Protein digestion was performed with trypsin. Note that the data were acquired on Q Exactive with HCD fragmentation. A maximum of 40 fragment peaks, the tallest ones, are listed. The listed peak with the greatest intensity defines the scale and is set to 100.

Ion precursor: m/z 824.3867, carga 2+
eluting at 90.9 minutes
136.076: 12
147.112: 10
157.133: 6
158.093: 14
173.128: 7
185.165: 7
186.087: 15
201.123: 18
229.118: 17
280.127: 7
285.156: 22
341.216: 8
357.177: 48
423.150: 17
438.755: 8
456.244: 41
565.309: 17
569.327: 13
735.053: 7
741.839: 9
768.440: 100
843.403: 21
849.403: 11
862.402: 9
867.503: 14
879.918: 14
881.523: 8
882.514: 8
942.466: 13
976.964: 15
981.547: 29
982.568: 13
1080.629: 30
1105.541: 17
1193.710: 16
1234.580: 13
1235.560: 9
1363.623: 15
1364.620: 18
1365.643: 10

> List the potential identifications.
NAVEEYVYDFRDK
Posterior probability: 99%

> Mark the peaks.
  136.076 imm Y
  147.112 y(1)
  158.093 a(2)
  186.087 b(2)
  285.156 b(3)
  565.309 y(4)
  843.403 y(6)
  942.466 y(7)
  1105.541 y(8)
  1234.580 y(9)
  1363.623 y(10)
  1364.620 y(10) M+1
Likely also present: DIQVIVNVPPTVQAR [z=2] - b(2) 229.118, b(3) 357.177, b(4) 456.244, b(5) 569.327, y(7) 768.440, y(8) 867.503, y(9) 981.547